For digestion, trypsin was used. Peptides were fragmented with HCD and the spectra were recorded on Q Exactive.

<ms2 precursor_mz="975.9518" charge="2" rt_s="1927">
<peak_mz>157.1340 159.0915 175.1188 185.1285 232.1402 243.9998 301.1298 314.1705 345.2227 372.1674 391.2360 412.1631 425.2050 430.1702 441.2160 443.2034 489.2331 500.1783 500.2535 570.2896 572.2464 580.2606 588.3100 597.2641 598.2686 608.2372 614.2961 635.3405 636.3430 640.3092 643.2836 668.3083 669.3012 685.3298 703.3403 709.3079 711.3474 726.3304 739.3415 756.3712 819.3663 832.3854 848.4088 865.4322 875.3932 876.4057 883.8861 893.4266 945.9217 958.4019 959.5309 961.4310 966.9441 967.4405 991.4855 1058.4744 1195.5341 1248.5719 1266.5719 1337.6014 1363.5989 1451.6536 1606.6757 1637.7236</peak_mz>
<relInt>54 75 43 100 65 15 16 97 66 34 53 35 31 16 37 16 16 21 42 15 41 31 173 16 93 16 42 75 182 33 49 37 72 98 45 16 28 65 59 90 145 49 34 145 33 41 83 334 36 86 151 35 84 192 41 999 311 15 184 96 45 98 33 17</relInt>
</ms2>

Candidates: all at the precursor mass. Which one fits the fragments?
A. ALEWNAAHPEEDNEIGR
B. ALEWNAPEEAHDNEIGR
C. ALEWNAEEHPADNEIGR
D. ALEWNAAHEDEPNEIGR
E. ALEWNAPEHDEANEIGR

ALEWNAAHPEEDNEIGR, candidate A. Number of matched b and y ions: 28 for A, 21 for B, 21 for C, 24 for D and 19 for E.

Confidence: 0.99
Peak labels: 157.1340 [a2], 159.0915 [imm W], 175.1188 [y1], 185.1285 [b2], 232.1402 [y2], 301.1298 [internal WN], 314.1705 [b3], 345.2227 [y3], 372.1674 [internal WNA], 412.1631 [internal EWN-H2O], 430.1702 [internal EWN], 443.2034 [internal WNAA], 500.2535 [b4], 570.2896 [y5-H2O], 588.3100 [y5], 597.2641 [b5-NH3], 598.2686 [y10++], 614.2961 [b5], 668.3083 [b6-NH3], 669.3012 [y12++], 685.3298 [b6], 703.3403 [y6], 726.3304 [y13++], 739.3415 [b7-NH3], 756.3712 [b7], 819.3663 [y14++], 832.3854 [y7], 865.4322 [a8], 875.3932 [y15-NH3++], 876.4057 [b8-NH3], 883.8861 [y15++], 893.4266 [b8], 961.4310 [y8], 966.9441 [precursor-H2O++], 967.4405 [precursor-NH3++], 1058.4744 [y9], 1195.5341 [y10], 1248.5719 [b11], 1266.5719 [y11], 1337.6014 [y12], 1363.5989 [b12], 1451.6536 [y13], 1606.6757 [b14], 1637.7236 [y14]